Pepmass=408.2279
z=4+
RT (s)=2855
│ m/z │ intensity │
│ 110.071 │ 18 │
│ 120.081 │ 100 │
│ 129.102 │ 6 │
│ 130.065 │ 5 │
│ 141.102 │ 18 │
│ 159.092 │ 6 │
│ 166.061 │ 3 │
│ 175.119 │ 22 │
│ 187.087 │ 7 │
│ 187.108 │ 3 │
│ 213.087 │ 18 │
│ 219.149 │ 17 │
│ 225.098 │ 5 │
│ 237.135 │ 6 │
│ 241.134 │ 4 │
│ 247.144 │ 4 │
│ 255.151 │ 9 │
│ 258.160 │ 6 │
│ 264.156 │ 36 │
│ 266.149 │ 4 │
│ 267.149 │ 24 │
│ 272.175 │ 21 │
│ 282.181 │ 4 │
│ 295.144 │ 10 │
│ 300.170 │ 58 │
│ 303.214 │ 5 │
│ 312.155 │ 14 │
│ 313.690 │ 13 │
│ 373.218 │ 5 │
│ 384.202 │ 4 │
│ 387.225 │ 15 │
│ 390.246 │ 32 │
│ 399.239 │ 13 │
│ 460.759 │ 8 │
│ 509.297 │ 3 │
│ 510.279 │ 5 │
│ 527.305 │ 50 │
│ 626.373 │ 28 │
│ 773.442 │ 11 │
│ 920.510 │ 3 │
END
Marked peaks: 175.119 is y1; 303.214 is y2; 390.246 is y3; 527.305 is y4; 264.156 is y4++; 626.373 is y5; 313.690 is y5++; 773.442 is y6; 387.225 is y6++; 920.510 is y7; 460.759 is y7++; 300.170 is b2; 399.239 is b3; 373.218 is y3-NH3; 509.297 is y4-H2O; 510.279 is y4-NH3; 255.151 is y4-H2O++; 272.175 is a2; 213.087 is int PD; 219.149 is int VF-CO; 225.098 is int HS; 237.135 is int VH; 247.144 is int VF; 267.149 is int FF-CO; 295.144 is int FF; 312.155 is int VPD; 384.202 is int FVH; 110.071 is imm. H; 120.081 is imm. F; 159.092 is imm. W
Shortlist:
  IWVPDVFFVHSKR: high
Explained intensity: 91%; Cleavages seen: 9 of 12; Measured neutral mass: 1628.882 Da; Order not fixed by the main ion series: I1-W2, P4-V6

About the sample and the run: Recorded for this sample: run type: standard. Fragmentation = HCD. Origin: chemical peptide synthesis.